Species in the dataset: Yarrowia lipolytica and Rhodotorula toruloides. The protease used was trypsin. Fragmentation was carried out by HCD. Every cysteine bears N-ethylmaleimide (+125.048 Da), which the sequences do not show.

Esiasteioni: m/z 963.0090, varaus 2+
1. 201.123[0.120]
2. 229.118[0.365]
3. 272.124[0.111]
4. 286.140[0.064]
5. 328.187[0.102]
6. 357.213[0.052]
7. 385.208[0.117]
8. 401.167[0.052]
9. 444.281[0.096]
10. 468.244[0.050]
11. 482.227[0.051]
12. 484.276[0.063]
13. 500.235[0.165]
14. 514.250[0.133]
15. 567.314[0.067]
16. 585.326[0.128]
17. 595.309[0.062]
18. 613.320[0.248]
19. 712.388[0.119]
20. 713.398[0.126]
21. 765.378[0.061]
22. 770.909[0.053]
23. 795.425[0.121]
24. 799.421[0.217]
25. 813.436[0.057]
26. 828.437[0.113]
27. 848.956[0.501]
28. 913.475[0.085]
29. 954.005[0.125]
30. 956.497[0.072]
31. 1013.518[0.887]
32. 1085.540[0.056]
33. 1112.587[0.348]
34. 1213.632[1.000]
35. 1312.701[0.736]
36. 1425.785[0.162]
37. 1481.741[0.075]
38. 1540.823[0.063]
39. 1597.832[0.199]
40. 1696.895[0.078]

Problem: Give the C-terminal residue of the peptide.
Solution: Lysine (K)

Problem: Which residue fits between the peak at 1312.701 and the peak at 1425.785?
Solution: The spacing comes out at 113.084. That corresponds to leucine or isoleucine (L/I), residue mass 113.084.

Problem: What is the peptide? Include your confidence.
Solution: VEVGDIVTVGQCRPLSK, 99%

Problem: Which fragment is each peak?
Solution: 444.281 is y4; 828.437 is y6; 956.497 is y7; 1013.518 is y8; 1112.587 is y9; 1213.632 is y10; 1312.701 is y11; 1425.785 is y12; 713.398 is y12 2+; 1540.823 is y13; 770.909 is y13 2+; 1597.832 is y14; 799.421 is y14 2+; 1696.895 is y15; 848.956 is y15 2+; 913.475 is y16 2+; 229.118 is b2; 328.187 is b3; 385.208 is b4; 500.235 is b5; 613.320 is b6; 712.388 is b7; 813.436 is b8; 1481.741 is b13; 482.227 is b5-H2O; 595.309 is b6-H2O; 795.425 is b8-H2O; 201.123 is a2; 357.213 is a4; 585.326 is a6; 954.005 is precursor-H2O 2+; 272.124 is int VGD; 286.140 is int EVG; 401.167 is int EVGD

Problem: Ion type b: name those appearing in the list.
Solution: b2, b3, b4, b5, b6, b7, b8 and b13.

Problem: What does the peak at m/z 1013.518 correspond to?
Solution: At m/z 1013.518 the ion is y8, which denotes the last 8 residues (GQCRPLSK), charge 1+.